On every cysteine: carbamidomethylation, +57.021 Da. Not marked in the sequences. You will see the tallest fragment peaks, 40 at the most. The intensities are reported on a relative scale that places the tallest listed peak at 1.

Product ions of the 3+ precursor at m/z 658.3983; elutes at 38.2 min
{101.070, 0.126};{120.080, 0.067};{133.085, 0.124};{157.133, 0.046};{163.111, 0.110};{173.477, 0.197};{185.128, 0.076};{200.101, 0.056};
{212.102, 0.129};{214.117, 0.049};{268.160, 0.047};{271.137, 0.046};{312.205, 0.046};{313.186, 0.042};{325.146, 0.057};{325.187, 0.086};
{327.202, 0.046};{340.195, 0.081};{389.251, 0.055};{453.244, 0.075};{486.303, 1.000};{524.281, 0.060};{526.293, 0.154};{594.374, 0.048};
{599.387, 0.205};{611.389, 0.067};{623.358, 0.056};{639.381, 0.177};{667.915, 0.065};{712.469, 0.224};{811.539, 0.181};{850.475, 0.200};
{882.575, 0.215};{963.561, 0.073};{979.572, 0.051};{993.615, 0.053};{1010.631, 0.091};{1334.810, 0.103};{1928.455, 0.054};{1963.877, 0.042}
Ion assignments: 389.251 is y2 +K[GG]K; 486.303 is y3 +P; 599.387 is y4 +L; 712.469 is y5 +L; 811.539 is y6 +V; 882.575 is y7 +A; 1010.631 is y8 +Q; 1334.810 is y11 +PNI; 667.915 is y11++; 185.128 is b2 +IA; 313.186 is b3 +Q; 526.293 is b6 +GGV; 639.381 is b7 +L; 850.475 is b9 +PN; 963.561 is b10 +I; 993.615 is y8-NH3; 157.133 is a2; 611.389 is a7; 200.101 is AQ internal; 212.102 is PN internal; 214.117 is GGV internal; 325.187 is LPN internal; 327.202 is GGVL internal; 340.195 is PK[GG] internal; 453.244 is PNIQ internal; 524.281 is PNIQA internal; 101.070 is Imm-Q
Candidates, best first: {"IAQGGVLPNIQAVLLPK[GG]K": "90%"}
Molecular formula: C90H157N25O24; Precursor mass error: -5.2 ppm; Share of listed intensity explained: 80%; Bond coverage: 12 of 17; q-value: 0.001; Specificity: one end was not made by the enzyme

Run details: The biological source of the sample is Mus musculus. Experimental condition: material: liver tissue; health: normal tissue. Digestion of the proteins employed trypsin. The peptide ions were fragmented by HCD; the mass spectrometer was Orbitrap Fusion.